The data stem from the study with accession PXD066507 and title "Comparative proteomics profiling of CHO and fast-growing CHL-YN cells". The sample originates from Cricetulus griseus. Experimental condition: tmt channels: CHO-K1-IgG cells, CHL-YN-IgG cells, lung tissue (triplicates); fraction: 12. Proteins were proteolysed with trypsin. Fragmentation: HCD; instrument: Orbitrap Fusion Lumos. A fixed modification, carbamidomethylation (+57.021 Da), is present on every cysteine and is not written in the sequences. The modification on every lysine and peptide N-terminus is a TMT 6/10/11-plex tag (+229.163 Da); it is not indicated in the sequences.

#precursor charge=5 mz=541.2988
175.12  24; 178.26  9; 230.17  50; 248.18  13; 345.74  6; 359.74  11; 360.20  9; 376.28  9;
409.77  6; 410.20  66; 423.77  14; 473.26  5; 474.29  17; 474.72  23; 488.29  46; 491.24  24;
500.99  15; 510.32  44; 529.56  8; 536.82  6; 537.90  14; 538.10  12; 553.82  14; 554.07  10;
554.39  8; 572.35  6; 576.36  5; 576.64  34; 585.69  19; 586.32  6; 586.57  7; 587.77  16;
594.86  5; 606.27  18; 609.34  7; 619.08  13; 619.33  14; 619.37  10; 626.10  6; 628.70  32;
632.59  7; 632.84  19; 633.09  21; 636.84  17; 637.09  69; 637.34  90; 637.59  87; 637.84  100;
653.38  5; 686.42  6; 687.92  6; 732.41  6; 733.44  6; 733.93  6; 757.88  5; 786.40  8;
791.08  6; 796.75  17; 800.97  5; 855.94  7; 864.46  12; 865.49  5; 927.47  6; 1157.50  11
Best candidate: MKQEPVKPEEGRDMANR (99%)
Error: -1.3 ppm; Intensity explained: 43%; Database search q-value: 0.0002; Measured neutral mass: 2701.458 Da; Order taken from the database: M1-K2, V6-K7, P8-E9, G11-R12, A15-N16
Ion assignments:
- 410.20: y7^2
- 230.17: cleaved tag
- 488.29: b4^2
- 510.32: b7^3
- 576.64: y13^3
- 628.70: b10^3
- 175.12: y1
- 491.24: y4
- 474.72: y8^2
- 585.69: b9^3
- 606.27: y5
- 587.77: y10^2
- 423.77: b3^2
- 537.90: precursor-NH3^5
- 538.10: precursor-NH3^5 iso1
- 864.46: y13^2
- 1157.50: y10-NH3
- 359.74: b2^2
- 360.20: y3
- 554.39: int. PVK
- 855.94: y13-NH3^2
- 536.82: b5^2
- 757.88: y11-NH3^2